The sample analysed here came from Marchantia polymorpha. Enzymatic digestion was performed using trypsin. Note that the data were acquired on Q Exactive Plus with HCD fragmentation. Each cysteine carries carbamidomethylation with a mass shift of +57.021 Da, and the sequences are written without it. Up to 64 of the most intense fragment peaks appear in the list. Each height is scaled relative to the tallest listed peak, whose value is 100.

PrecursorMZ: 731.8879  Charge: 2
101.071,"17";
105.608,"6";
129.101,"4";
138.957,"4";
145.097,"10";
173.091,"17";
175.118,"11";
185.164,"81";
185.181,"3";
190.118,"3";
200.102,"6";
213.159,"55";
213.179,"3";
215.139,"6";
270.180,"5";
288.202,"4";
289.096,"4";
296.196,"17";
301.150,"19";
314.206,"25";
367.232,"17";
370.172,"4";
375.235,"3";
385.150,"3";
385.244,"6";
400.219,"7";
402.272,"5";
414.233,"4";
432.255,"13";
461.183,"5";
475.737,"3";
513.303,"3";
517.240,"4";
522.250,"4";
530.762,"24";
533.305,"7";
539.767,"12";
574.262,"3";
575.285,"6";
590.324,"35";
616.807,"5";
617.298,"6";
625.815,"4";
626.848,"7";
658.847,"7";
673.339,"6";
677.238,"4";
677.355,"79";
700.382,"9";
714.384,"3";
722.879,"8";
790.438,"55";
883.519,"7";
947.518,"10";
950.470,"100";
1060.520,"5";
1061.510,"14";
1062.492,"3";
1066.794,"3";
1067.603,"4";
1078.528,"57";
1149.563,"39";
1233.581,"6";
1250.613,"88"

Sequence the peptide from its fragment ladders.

For precursor m/z 731.8879 and charge 2+: neutral mass 1461.761 Da.

With water plus a proton (19.018) as the starting point, the y ladder from the C-terminus reads:
y1 175.118: +156.100 = R
y2 288.202: +113.084 = L/I
y3 375.235: +87.033 = S
y4 432.255: +57.020 = G
y5 533.305: +101.050 = T
y6 590.324: +57.019 = G
y7 677.355: +87.031 = S
y8 790.438: +113.083 = L/I
y9 950.470: +160.032 = C(+57.02)
y10 1078.528: +128.058 = Q
y11 1149.563: +71.035 = A
y12 1250.613: +101.050 = T
The last y ion falls 212.16 short of MH+, which corresponds to maybe L/I + V; order not shown

b ions, from the N-terminus, starting at a proton (1.007):
b2 213.159: +212.152 = maybe L/I + V; order not shown
b3 314.206: +101.047 = T
b4 385.244: +71.038 = A
b5 513.303: +128.059 = Q
b6 673.339: +160.036 = C(+57.02)

These singly charged ions give only part of the sequence: <gap 212.152>TAQCLSGTGSLR. Each L may be isoleucine.

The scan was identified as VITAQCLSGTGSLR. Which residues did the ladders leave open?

Gap 212.152 -> VI (212.152)
Total: 1461.761 Da calculated, 1461.761 Da from the precursor.

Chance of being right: 0.99
Labelled peaks: 175.118 (y1); 288.202 (y2); 375.235 (y3); 432.255 (y4); 533.305 (y5); 590.324 (y6); 677.355 (y7); 790.438 (y8); 950.470 (y9); 475.737 (y9++); 1078.528 (y10); 539.767 (y10++); 1149.563 (y11); 575.285 (y11++); 1250.613 (y12); 625.815 (y12++); 213.159 (b2); 314.206 (b3); 385.244 (b4); 513.303 (b5); 673.339 (b6); 1060.520 (y10-H2O); 1061.510 (y10-NH3); 530.762 (y10-H2O++); 1233.581 (y12-NH3); 616.807 (y12-H2O++); 617.298 (y12-NH3++); 296.196 (b3-H2O); 367.232 (b4-H2O); 185.164 (a2); 722.879 (precursor-H2O++); 145.097 (int(TA-CO)); 173.091 (int(TA)); 200.102 (int(AQ)); 215.139 (int(IT)); 289.096 (int(QC)); 301.150 (int(TAQ)); 414.233 (int(ITAQ)); 461.183 (int(TAQC)); 101.071 (imm Q)